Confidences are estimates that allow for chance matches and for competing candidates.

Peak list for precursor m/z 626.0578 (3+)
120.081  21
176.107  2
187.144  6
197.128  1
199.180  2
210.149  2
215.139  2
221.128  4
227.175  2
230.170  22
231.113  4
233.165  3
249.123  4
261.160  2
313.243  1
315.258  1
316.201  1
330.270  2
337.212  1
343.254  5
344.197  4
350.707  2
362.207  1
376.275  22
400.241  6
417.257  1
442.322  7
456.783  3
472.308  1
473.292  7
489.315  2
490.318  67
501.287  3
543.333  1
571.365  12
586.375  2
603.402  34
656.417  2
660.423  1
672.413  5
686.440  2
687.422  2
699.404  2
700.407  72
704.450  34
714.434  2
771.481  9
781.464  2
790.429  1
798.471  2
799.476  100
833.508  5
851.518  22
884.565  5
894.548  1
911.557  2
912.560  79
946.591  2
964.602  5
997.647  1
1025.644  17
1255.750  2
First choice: [TMT6plex]-LVEEVLLFTLNK[TMT6plex]
Reliability: 99%
Modifications: a TMT 6/10/11-plex tag on the N-terminus and a TMT 6/10/11-plex tag on K12
Molecular formula: C83[13C]8H152N16[15N]2O23
Calculated monoisotopic mass: 1875.1487 Da
Error: +1.5 ppm
Protein match: Ubiquitin conjugation factor E4 A (Ube4A, Q9U4F8)
Protein's organism: Drosophila melanogaster
Assignments: y1 = 376.28 | y2 = 490.32 | y3 = 603.40 | y4 = 704.45 | y5 = 851.52 | y6 = 964.60 | b1 = 343.25 | b2 = 442.32 | b3 = 571.37 | b4 = 700.41 | b5 = 799.48 | b6 = 912.56 | b7 = 1025.64 | y2-H2O = 472.31 | y2-NH3 = 473.29 | y3-NH3 = 586.38 | y4-H2O = 686.44 | y4-NH3 = 687.42 | y5-H2O = 833.51 | y5-H2O²⁺ = 417.26 | y6-H2O = 946.59 | b5-H2O = 781.46 | b6-H2O = 894.55 | b9-H2O = 1255.75 | a1 = 315.26 | a4 = 672.41 | a5 = 771.48 | a6 = 884.57 | a7 = 997.65 | int TL-CO = 187.14 | int TL-H2O = 197.13 | int LL-CO = 199.18 | int TL = 215.14 | int FT-CO = 221.13 | int LL = 227.18 | int FT-H2O = 231.11 | int LF-CO = 233.17 | int FT = 249.12 | int LF = 261.16 | int LFT-H2O = 344.20 | int LFT = 362.21 | Imm-F = 120.08 | intact tag = 230.17

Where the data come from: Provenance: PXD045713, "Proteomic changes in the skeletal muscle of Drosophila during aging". The sample was taken from Drosophila melanogaster. Experimental condition: run type: fraction series; strain: w1118; material: thorax (skeletal muscle), male; mixed conditions: age 1 week and 8 weeks; fraction: 11. Proteolysis: trypsin. Instrument: Orbitrap Fusion (fragmentation by HCD).